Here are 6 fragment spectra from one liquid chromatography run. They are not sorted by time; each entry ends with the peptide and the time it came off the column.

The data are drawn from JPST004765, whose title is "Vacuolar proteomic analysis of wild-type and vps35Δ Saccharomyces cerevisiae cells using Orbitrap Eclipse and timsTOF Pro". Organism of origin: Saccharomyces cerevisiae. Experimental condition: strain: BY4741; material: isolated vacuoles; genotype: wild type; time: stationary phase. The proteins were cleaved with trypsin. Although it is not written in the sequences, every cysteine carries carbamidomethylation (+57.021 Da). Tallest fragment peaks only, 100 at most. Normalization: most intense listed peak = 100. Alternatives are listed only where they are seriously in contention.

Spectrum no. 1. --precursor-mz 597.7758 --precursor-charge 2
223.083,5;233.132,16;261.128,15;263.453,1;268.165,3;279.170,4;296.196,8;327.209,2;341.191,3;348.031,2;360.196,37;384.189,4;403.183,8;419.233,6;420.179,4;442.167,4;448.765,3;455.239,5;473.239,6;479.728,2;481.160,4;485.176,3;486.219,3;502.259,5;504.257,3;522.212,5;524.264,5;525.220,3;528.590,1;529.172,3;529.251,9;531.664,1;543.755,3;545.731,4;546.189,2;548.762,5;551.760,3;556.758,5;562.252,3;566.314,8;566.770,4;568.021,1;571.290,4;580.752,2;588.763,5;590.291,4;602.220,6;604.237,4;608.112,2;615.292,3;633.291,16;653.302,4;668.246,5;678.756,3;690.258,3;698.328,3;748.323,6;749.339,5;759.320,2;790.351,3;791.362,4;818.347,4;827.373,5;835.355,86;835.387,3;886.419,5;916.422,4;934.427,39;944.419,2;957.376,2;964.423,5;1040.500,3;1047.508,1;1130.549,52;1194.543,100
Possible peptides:
1. M(ox)LVSDEYHGK - 0.99
Fragment matches: 341.191 (y3), 504.257 (y4), 633.291 (y5), 748.323 (y6), 835.355 (y7), 934.427 (y8), 1047.508 (y9), 524.264 (y9^2+), 261.128 (b2), 360.196 (b3), 562.252 (b5), 615.292 (y5-18), 818.347 (y7-17), 916.422 (y8-18), 296.196 (b3-64), 233.132 (a2), 588.763 (parent-18^2+), 1194.543 (parent)
RT: 8.2 min

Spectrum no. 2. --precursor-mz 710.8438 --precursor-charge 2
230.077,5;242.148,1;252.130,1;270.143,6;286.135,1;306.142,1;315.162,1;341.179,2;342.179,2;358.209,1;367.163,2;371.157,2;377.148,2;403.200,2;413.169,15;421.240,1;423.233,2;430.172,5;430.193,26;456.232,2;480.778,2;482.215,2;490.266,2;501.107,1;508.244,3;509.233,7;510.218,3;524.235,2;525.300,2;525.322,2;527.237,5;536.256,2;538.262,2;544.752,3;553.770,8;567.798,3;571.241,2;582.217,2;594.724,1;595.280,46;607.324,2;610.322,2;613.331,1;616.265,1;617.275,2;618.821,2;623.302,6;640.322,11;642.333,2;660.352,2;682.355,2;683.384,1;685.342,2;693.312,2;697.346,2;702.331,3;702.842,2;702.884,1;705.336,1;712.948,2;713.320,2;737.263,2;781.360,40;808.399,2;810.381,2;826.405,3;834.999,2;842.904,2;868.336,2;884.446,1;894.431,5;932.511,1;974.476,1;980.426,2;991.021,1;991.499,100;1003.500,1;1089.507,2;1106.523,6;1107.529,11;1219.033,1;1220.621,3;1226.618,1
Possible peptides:
1. SNLDPLWGDFTR - 0.99
Fragment matches: 423.233 (y3), 538.262 (y4), 595.280 (y5), 781.360 (y6), 894.431 (y7), 991.499 (y8), 1106.523 (y9), 553.770 (y9^2+), 315.162 (b3), 430.193 (b4), 527.237 (b5), 640.322 (b6), 826.405 (b7), 974.476 (y8-17), 1089.507 (y9-17), 544.752 (y9-18^2+), 413.169 (b4-17), 509.233 (b5-18), 510.218 (b5-17), 623.302 (b6-17), 808.399 (b7-18), 702.331 (parent-17^2+)
RT: 21.4 min

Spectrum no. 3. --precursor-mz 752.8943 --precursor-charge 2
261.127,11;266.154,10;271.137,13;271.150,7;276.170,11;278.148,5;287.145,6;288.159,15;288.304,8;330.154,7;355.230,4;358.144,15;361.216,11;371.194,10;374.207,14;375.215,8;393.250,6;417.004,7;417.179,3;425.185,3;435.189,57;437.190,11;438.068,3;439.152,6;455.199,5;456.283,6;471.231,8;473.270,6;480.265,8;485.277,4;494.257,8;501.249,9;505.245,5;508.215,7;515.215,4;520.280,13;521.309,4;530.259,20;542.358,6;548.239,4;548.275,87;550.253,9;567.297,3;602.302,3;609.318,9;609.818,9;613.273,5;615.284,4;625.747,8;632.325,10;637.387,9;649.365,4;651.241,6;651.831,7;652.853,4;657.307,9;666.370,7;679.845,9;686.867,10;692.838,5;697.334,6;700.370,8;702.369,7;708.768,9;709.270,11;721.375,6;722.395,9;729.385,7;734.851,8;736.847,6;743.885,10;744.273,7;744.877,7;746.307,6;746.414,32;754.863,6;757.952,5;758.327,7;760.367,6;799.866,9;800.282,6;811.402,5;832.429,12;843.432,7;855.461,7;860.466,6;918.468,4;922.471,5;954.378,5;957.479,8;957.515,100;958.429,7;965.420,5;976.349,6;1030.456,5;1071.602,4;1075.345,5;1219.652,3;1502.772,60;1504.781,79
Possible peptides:
1. SSLM(ox)IPNPQQFVK - 0.99
Fragment matches: 393.250 (y3), 521.309 (y4), 649.365 (y5), 746.414 (y6), 860.466 (y7), 957.515 (y8), 609.318 (y10^2+), 288.159 (b3), 435.189 (b4), 548.275 (b5), 729.385 (y6-17), 843.432 (y7-17), 700.370 (y12-18^2+), 371.194 (b4-64), 417.179 (b4-18), 530.259 (b5-18), 520.280 (a5), 743.885 (parent-18^2+), 1504.781 (parent), 501.249 (int(PQQF)), 609.818 (y10^2+ isotope)
RT: 19.5 min

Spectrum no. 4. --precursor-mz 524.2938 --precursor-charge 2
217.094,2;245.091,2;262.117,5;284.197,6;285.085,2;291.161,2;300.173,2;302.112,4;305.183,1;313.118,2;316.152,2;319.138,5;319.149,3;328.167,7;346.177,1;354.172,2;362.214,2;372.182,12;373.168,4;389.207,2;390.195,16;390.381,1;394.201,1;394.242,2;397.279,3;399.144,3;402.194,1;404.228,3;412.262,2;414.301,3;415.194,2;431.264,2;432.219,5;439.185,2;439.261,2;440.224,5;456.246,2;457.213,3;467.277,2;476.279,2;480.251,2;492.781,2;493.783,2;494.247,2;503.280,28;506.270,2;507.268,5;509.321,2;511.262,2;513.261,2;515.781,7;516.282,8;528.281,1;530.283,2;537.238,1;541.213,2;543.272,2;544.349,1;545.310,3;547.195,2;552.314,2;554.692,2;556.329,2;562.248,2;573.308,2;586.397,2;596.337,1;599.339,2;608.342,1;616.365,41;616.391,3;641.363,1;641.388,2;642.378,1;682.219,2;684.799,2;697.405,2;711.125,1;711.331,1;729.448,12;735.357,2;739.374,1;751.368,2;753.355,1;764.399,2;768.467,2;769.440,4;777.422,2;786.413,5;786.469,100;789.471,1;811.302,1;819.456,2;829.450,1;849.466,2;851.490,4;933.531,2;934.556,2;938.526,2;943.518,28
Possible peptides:
1. NFGILIQDK - 0.99
Fragment matches: 390.195 (y3), 503.280 (y4), 616.365 (y5), 729.448 (y6), 786.469 (y7), 933.531 (y8), 467.277 (y8^2+), 262.117 (b2), 319.138 (b3), 432.219 (b4), 545.310 (b5), 372.182 (y3-18), 373.168 (y3-17), 599.339 (y5-17), 300.173 (y5-17^2+), 768.467 (y7-18), 245.091 (b2-17), 302.112 (b3-17), 415.194 (b4-17), 528.281 (b5-17), 641.363 (b6-17), 404.228 (a4), 515.781 (parent-17^2+), 284.197 (int(GIL)), 397.279 (int(GILI)), 431.264 (int(FGIL)), 516.282 (parent-17^2+ isotope)
RT: 18.0 min

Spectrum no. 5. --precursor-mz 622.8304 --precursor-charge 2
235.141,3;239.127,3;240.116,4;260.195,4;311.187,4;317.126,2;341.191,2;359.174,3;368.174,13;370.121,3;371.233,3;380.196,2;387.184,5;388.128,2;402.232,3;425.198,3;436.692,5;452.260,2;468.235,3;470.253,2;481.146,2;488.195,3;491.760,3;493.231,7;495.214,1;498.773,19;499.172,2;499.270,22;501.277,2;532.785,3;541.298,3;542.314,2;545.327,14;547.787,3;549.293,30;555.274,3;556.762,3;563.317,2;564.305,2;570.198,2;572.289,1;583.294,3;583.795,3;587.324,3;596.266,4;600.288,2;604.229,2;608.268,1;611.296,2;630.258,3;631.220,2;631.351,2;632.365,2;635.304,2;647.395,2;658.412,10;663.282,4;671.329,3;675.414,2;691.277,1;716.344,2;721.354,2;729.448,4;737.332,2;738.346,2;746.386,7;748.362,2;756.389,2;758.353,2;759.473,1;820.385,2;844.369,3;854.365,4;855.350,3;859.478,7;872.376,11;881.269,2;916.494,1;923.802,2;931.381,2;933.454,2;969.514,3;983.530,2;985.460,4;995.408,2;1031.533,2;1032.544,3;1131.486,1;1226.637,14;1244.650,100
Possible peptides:
1. FTHLDEEILK - 0.99
Fragment matches: 260.195 (y2), 746.386 (y6), 859.478 (y7), 498.773 (y8^2+), 549.293 (y9^2+), 499.270 (b4), 872.376 (b7), 436.692 (b7^2+), 985.460 (b8), 493.231 (b8^2+), 368.174 (b3-18), 854.365 (b7-18), 1244.650 (parent)
RT: 15.1 min

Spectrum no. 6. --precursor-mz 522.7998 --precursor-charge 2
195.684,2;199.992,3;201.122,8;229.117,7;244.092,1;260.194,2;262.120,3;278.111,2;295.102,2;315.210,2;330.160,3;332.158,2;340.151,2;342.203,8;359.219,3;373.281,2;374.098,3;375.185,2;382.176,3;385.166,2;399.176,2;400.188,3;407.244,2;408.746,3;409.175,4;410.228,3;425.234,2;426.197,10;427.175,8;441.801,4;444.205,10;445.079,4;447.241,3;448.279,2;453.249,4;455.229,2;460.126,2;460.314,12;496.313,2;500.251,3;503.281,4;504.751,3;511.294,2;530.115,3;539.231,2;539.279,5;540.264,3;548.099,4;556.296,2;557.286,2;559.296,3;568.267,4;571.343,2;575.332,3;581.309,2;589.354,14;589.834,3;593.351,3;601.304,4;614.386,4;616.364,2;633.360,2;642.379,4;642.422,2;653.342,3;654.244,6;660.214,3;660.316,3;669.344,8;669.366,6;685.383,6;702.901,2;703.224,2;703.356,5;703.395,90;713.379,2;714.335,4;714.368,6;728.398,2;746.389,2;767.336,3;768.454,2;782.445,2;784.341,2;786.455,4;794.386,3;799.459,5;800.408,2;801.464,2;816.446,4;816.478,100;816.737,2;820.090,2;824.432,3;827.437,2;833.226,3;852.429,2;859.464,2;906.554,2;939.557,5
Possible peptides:
1. DIINESILK - 0.99
Fragment matches: 260.194 (y2), 373.281 (y3), 460.314 (y4), 589.354 (y5), 703.395 (y6), 816.478 (y7), 408.746 (y7^2+), 229.117 (b2), 342.203 (b3), 571.343 (y5-18), 685.383 (y6-18), 799.459 (y7-17), 568.267 (b5-17), 201.122 (a2), 244.092 (int(NE)), 444.205 (int(INES))
RT: 18.0 min